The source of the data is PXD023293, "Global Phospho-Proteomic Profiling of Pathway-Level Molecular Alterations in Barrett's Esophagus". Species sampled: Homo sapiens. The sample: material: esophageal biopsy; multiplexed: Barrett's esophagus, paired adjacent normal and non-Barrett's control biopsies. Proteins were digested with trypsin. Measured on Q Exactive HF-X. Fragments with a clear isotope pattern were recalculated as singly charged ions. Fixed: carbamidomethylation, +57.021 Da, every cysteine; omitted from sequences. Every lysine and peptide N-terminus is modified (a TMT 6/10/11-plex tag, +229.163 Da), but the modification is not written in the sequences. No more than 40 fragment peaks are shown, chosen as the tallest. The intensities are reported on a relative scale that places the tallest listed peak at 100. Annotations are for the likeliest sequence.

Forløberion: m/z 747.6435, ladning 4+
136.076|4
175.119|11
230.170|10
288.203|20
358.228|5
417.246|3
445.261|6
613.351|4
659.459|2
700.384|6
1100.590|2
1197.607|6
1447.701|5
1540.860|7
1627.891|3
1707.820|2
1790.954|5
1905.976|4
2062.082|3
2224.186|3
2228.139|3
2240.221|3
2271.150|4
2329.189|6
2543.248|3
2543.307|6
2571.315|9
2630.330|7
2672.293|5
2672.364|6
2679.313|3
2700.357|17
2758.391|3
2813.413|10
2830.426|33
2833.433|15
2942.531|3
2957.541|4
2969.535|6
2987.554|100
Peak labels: 136.08 is imm Y, 175.12 is y1, 230.17 is whole tag, 288.20 is y2, 358.23 is b1, 417.25 is y3, 445.26 is b2, 613.35 is b4, 700.38 is b5, 1197.61 is b9, 1447.70 is b11, 1540.86 is y10, 1627.89 is y11, 1707.82 is b13, 1790.95 is y12, 1905.98 is y13, 2062.08 is y14, 2228.14 is b15, 2271.15 is y16-NH3, 2329.19 is b16, 2543.31 is y19, 2571.32 is b18, 2630.33 is y20, 2672.36 is a19, 2700.36 is b19, 2987.55 is prec
Likeliest peptide: QSPASPERDYSPYYKTIEELR (very strong, 99%)
Mods: only the fixed ones; Chemical formula: C128[13C]8H209N31[15N]2O42; Precursor mass error: +0.2 ppm; Explained intensity: 73%; Backbone bonds with an ion: 15 of 20; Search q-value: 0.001; From protein: Keratin, type I cytoskeletal 13 (KRT13, P13646); Position in protein: 143-163; Precursor neutral mass: 2986.545 Da